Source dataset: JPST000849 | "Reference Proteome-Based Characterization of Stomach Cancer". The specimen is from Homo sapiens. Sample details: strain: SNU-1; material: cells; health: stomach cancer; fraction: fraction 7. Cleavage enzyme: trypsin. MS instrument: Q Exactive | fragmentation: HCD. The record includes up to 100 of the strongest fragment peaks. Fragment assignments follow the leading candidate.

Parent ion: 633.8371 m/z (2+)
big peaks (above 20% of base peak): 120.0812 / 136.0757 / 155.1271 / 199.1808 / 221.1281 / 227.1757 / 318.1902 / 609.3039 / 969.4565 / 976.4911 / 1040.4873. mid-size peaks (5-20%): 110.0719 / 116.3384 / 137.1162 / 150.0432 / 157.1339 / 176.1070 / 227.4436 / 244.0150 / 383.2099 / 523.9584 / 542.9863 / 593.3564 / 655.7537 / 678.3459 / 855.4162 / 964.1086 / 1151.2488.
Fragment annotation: Imm-Y = 136.0757, y1-H2O = 137.1162, y1 = 155.1271, a2 = 199.1808, b2 = 227.1757, y2 = 318.1902, y6 = 855.4162, y7 = 969.4565, y8-CH4SO = 976.4911, y8 = 1040.4873
Rank 1: LLANM(ox)VYQYK(+8)
Certainty: near certain
Not ruled out: none
Modifications: oxidation on M5 and a heavy SILAC label on K10
Formula: C52[13C]6H91N11[15N]2O16S
Precursor error: +2.1 ppm
Cleavages seen: 5 of 9
Protein match: Proteasome subunit beta type-5 (PSMB5, P28074)
Location: 141-150
Observed mass: 1265.660 Da